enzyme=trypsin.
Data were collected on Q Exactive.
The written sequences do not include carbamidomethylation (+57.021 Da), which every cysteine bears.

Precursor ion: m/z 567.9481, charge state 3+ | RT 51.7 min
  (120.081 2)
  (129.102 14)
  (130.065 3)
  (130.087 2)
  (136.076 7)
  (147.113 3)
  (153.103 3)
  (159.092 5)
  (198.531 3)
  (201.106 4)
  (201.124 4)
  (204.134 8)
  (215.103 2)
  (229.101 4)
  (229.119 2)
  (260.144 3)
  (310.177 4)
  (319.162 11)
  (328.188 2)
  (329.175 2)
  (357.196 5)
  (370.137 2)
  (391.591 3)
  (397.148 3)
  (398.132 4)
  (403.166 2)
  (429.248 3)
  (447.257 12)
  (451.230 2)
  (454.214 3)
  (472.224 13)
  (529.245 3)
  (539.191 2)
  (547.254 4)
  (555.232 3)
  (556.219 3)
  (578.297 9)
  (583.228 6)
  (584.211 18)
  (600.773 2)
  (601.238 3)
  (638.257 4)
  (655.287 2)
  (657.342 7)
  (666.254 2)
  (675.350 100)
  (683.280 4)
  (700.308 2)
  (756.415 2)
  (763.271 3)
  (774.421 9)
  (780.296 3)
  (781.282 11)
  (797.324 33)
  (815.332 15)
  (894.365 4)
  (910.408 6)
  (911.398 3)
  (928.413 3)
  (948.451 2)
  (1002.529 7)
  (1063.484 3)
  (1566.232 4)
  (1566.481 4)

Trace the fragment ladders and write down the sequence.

Precursor m/z = 567.9481, charge = 3+, neutral mass = 1700.822 Da.

We read the y series from the C-terminus, starting from water plus a proton (19.018):
y1 147.113: +128.095 = K
y2 204.134: +57.021 = G
y3 319.162: +115.028 = D
y4 447.257: +128.095 = K
y5 578.297: +131.040 = M
y6 675.350: +97.053 = P
y7 774.421: +99.071 = V
y9 1002.529: +228.108 = perhaps D + L/I, or E + V, or M + P (order unknown)
What is left from the last y ion to MH+: 699.30 = an open gap

Here is the b series, read from the N-terminus and starting from a proton (1.007):
b(n) 601.238: +600.231 = an open gap
b(n) 700.308: +99.070 = V
b(n) 815.332: +115.024 = D
b(n) 928.413: +113.081 = L/I

So far the sequence reads <600.231>VDLVPMKDGK, with masses in place of the unread parts. Read L as L or I.

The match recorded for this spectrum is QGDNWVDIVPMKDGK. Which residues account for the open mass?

The gap of 600.231 is QGDNW, calculated 600.229.
Total: 1700.819 Da calculated, 1700.822 Da from the precursor.

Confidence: almost certain
Ions assigned:
- 129.102: y(1)-H2O
- 130.087: y(1)-NH3
- 147.113: y(1)
- 159.092: Imm-W
- 201.106: int PM-CO
- 201.124: int DI-CO
- 204.134: y(2)
- 215.103: int VD
- 229.101: int PM
- 229.119: int DI
- 260.144: int MK
- 319.162: y(3)
- 328.188: int VDI
- 329.175: y(6)-H2O^2+
- 357.196: int PMK
- 397.148: b(4)-H2O
- 398.132: b(4)-NH3
- 429.248: y(4)-H2O
- 447.257: y(4)
- 472.224: int PMKD
- 529.245: int PMKDG
- 578.297: y(5)
- 583.228: b(5)-H2O
- 584.211: b(5)-NH3
- 601.238: b(5)
- 657.342: y(6)-H2O
- 675.350: y(6)
- 683.280: b(6)-NH3
- 700.308: b(6)
- 756.415: y(7)-H2O
- 774.421: y(7)
- 797.324: b(7)-H2O
- 815.332: b(7)
- 910.408: b(8)-H2O
- 911.398: b(8)-NH3
- 928.413: b(8)
- 1002.529: y(9)